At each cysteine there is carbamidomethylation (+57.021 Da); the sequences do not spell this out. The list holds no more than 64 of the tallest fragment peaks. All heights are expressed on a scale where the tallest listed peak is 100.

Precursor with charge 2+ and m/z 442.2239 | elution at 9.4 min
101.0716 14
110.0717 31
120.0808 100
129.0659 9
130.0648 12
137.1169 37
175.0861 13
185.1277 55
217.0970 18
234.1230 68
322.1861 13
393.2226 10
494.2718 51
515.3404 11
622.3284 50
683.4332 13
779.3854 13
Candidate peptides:
1) NFQTAHR[+10.0083] - 99%
Calculated monoisotopic mass: 882.4336 Da; Intensity explained: 76%; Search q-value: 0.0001; Source protein: PC4 and SFRS1-interacting protein (PSIP1, O75475); Observed mass: 882.433 Da; Order taken from the database: N1-F2
Ion assignments:
185.1277 → y1 +R[+10.0083]
322.1861 → y2 +H
393.2226 → y3 +A
494.2718 → y4 +T
622.3284 → y5 +Q
234.1230 → a2
101.0716 → Imm-Q
110.0717 → Imm-H
120.0808 → Imm-F

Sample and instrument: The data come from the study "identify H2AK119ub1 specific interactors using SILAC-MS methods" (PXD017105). Sample origin: Homo sapiens. Sample conditions: strain: HEK293T; material: nuclear extract pull-down; extract: mononucleosome pull-down, in-gel digest; bait: H2AK119ub1 mononucleosome and unmodified H2A mononucleosome mixed. Peptides were produced with trypsin as the protease. Mass spectrometer Q Exactive, fragmentation HCD.